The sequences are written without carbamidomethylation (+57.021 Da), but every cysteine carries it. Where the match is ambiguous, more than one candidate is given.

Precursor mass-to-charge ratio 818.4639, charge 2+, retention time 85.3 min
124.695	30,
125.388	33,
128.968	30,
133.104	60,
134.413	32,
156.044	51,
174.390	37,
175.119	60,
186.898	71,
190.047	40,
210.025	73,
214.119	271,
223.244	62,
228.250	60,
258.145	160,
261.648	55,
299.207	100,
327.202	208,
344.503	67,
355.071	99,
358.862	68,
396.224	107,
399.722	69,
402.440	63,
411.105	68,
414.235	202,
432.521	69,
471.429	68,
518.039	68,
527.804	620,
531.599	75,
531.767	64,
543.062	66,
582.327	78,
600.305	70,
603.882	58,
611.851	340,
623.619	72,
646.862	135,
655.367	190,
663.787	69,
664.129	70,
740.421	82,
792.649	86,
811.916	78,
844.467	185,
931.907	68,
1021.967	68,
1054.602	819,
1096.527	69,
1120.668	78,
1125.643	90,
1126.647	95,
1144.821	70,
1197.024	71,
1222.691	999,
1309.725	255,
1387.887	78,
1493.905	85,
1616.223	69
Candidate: (carb)-LGLSPAPISNQVIQR
Reliability: fairly confident
Elemental formula: C71H122N22O22
Mass error: +1.7 ppm
Share of listed intensity explained: 64%
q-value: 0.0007
Measured neutral mass: 1634.913 Da
Assigned peaks: 1222.691: y(11)+; 1054.602: y(9)+; 527.804: y(9)++; 611.851: y(11)++; 214.119: b(2)+; 1309.725: y(12)+; 327.202: b(3)+; 414.235: b(4)+; 655.367: y(12)++; 844.467: y(7)+; 258.145: int GLS; 396.224: b(4)-H2O+; 299.207: a(3)+; 1126.647: y(10)+ 13C; 1125.643: y(10)+; 740.421: y(14)++; 582.327: b(6)+; 175.119: y(1)+

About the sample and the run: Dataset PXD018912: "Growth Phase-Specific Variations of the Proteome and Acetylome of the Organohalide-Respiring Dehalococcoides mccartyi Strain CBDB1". The sample analysed here came from Dehalococcoides mccartyi CBDB1. Experimental condition: strain: CBDB1; material: cells; medium: carbonate-buffered synthetic medium with acetate, hydrogen and 1,2,3-trichlorobenzene. Digestion protease: trypsin.